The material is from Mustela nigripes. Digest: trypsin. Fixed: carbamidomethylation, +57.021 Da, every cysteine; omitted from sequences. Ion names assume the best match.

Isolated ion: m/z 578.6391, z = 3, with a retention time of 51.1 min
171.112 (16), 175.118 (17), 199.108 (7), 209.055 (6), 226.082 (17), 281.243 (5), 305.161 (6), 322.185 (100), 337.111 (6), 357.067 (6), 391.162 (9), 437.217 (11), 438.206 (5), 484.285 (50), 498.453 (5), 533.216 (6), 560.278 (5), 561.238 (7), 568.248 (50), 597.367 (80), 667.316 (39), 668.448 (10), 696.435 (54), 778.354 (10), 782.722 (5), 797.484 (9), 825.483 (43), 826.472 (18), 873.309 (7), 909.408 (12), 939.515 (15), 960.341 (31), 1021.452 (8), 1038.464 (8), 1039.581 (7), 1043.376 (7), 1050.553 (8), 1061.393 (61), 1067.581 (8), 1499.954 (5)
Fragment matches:
y1 +R	175.118
y2 +F	322.185
y3 +D	437.217
y4 +M	568.248
y5 +V	667.316
y7 +NQ	909.408
y8 +E	1038.464
b4	484.285
b5 +I	597.367
b6 +V	696.435
b7 +E	825.483
b8 +N	939.515
b9 +Q	1067.581
y2-17	305.161
y6-17	778.354
y8-17	1021.452
b9-17	1050.553
a7	797.484
a9	1039.581
Candidate: IRVDIVENQVMDFR
Confidence: almost certain, 99%
Modified residues: none
Calculated monoisotopic mass: 1732.8930 Da
Precursor error: +1.4 ppm
Bond coverage: 10 of 13
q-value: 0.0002
Residues the ladder does not order: I1-D4